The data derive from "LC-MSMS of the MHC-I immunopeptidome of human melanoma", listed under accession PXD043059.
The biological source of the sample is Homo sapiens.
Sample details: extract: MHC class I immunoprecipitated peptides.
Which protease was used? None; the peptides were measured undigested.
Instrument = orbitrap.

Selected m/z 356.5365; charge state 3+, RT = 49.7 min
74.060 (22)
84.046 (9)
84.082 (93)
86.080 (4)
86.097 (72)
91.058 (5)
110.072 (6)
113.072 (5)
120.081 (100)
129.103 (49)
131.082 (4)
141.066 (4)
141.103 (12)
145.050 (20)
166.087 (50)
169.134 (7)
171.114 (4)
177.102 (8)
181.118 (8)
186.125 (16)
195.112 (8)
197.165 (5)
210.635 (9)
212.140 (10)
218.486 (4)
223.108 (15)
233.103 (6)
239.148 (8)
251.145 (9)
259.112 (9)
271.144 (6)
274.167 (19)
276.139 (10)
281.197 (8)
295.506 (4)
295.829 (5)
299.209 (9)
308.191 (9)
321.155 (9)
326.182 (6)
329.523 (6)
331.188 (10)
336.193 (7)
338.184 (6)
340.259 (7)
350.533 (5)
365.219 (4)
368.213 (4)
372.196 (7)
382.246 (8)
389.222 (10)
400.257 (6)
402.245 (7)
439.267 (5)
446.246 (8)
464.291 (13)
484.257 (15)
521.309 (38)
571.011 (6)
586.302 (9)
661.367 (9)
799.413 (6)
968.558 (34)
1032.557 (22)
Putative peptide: KM[+15.9949]LGTGKLGF
Conf.: confident
Close rivals: n/a
Mass error: +3.0 ppm | Explained intensity: 60% | Backbone bonds with an ion: 8 of 9 | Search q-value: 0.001
Peak identities: 74.06 immonium T, 84.08 immonium K-NH3, 86.10 immonium L/I, 120.08 immonium F, 166.09 y1, 171.11 internal LG, 186.13 internal GK, 195.11 b3++, 212.14 b2-CH4SO, 223.11 y2, 259.11 b2-NH3, 276.14 b2, 299.21 internal GKL, 331.19 y7-H2O++, 336.19 y3, 350.53 p-H2O+++, 372.20 b3-NH3, 382.25 b4-CH4SO, 389.22 b3, 400.26 internal TGKL, 446.25 b4, 464.29 y4, 521.31 y5, 586.30 b6-H2O, 661.37 y7-H2O